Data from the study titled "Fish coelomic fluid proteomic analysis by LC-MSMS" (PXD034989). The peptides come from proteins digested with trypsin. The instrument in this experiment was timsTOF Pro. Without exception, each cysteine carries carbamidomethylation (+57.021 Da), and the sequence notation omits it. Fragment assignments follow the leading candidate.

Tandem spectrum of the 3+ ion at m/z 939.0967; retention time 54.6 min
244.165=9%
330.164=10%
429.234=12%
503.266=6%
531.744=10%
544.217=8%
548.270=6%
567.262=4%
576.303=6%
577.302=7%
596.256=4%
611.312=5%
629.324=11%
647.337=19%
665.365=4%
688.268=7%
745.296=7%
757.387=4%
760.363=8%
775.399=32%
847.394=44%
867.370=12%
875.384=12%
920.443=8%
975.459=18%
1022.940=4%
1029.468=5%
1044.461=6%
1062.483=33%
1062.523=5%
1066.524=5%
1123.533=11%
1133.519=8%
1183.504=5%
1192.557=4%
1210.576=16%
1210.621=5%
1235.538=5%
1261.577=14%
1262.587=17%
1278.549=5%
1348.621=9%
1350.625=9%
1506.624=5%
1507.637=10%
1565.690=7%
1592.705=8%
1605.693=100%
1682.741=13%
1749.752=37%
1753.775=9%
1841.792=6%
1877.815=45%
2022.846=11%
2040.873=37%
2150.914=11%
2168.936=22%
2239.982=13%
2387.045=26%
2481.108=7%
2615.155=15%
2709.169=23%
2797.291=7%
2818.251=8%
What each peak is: [(244.17, "y2"), (503.27, "y4"), (760.36, "y6"), (847.39, "y7"), (975.46, "y8"), (1062.48, "y9"), (531.74, "y9^2+"), (1133.52, "y10"), (567.26, "y10^2+"), (1261.58, "y12"), (1348.62, "y13"), (1605.69, "y15"), (1749.75, "y17"), (875.38, "y17^2+"), (1877.82, "y18"), (2040.87, "y19"), (2168.94, "y20"), (2239.98, "y21"), (2387.05, "y22"), (2615.16, "y24"), (330.16, "b3"), (429.23, "b4"), (576.30, "b5"), (647.34, "b6"), (775.40, "b7"), (1066.52, "b9"), (1123.53, "b10"), (1210.58, "b11"), (1682.74, "b16"), (1753.78, "b17"), (1044.46, "y9-18"), (2022.85, "y19-18"), (2150.91, "y20-18"), (629.32, "b6-18"), (757.39, "b7-18"), (920.44, "b8-18"), (1192.56, "b11-18"), (544.22, "internal PCSGAA"), (1262.59, "y12 iso1")]
Call: TVEVFAQYQGSPCSGAASQSQECVPK
Posterior probability: 99%
Molecular formula: C118H183N33O43S2; Calculated mass: 2814.2589 Da; Mass error: +3.3 ppm; Share of listed intensity explained: 80%; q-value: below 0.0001; Observed mass: 2814.268 Da; Residues the ladder does not order: T1-V2, P12-C13, G15-A16, Q21-E22, C23-V24, P25-K26